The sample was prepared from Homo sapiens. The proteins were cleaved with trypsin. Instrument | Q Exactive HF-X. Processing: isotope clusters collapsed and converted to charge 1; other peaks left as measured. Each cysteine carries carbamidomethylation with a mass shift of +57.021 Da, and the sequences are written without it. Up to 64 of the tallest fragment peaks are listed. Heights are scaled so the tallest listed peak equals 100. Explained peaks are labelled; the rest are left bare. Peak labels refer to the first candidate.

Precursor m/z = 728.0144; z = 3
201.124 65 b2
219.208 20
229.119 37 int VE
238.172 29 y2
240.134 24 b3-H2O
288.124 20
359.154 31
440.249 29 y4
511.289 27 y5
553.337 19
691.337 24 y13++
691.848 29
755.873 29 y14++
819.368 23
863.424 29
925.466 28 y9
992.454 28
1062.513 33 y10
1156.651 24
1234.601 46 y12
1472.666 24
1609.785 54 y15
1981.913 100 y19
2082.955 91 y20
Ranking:
1) VTGEADVEFATHEDAVAAMSK[+4.0251] | confident
Modifications: a SILAC label on K21 | Chemical formula: C92H140[2H]4N24O35S | Theoretical neutral mass: 2181.0198 Da | Explained intensity: 71% | Cleavages seen: 11 of 20 | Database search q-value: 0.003 | Protein: Heterogeneous nuclear ribonucleoprotein H (HNRNPH1, P31943) | Position in protein: 327-347 | Organism: Homo sapiens | Observed mass: 2181.021 Da